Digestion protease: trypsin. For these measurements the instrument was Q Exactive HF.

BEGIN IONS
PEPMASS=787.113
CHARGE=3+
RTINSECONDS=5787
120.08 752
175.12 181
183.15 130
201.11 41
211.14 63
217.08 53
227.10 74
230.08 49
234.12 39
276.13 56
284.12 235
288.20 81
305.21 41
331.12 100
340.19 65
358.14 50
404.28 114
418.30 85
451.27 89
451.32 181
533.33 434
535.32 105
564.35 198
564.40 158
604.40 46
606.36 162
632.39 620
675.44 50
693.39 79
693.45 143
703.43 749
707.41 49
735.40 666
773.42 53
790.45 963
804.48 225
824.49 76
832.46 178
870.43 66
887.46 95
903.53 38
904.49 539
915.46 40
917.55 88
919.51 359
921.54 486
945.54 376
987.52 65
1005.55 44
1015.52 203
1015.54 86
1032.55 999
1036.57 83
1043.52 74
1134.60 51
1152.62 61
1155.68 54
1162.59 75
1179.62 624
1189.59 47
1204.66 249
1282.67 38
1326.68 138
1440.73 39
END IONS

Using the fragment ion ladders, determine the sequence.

Precursor m/z = 787.113, charge = 3+, neutral mass = 2358.317 Da.

We read the y series from the C-terminus, starting from water plus a proton (19.018):
y1 451.32: +432.30 = K(+304.21)
y2 564.40: +113.08 = L/I
y3 693.45: +129.05 = E
y4 824.49: +131.04 = M
y5 921.54: +97.05 = P
y6 1036.57: +115.03 = D
y8 1204.66: +168.09 = perhaps A + P (order unknown)
How far from the last y ion to MH+? 1154.66 = a gap, not read here

b ions: N-terminus first, starting mass one proton (1.007):
b1 404.28: +403.27 = V with the terminal +304.21
b2 535.32: +131.04 = M
b3 606.36: +71.04 = A
b4 735.40: +129.04 = E
b5 832.46: +97.06 = P
b6 945.54: +113.08 = L/I
b8 1155.68: +210.14 = perhaps L/I + P (order unknown)

From these steps alone: [TMTpro]-VMAEPL<gap 210.14><gap 168.09>DPMELK[TMTpro]. L = Leu or Ile.

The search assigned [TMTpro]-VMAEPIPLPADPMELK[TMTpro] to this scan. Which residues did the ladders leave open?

210.14 = PL (calculated 210.137)
168.09 = PA (calculated 168.090)
The peptide's calculated mass is 2358.319 Da.

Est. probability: 99%
Interpreted peaks: int(PAD) = 284.12, whole tag = 305.21, int(EPI) = 340.19, int(PME) = 358.14, b1 = 404.28, y1 = 451.32, b2 = 535.32, y2 = 564.40, b3 = 606.36, y3-H2O = 675.44, y3 = 693.45, a4 = 707.41, b4 = 735.40, y4 = 824.49, b5 = 832.46, y5-H2O = 903.53, y14-NH3++ = 904.49, a6 = 917.55, y5 = 921.54, b6 = 945.54, y6 = 1036.57, b8 = 1155.68, y8 = 1204.66
Probable second peptide in the scan: [TMTpro]-LDVATDNFFQNPELYIR/3 at m/z 787.08, with y1 = 175.12, y2 = 288.20, y3 = 451.27, b2 = 533.33, y4 = 564.35, b3 = 632.39, y5 = 693.39, b4 = 703.43, y6 = 790.45, b5 = 804.48, b6 = 919.51, y8 = 1032.55, y9 = 1179.62, y10 = 1326.68, y11 = 1440.73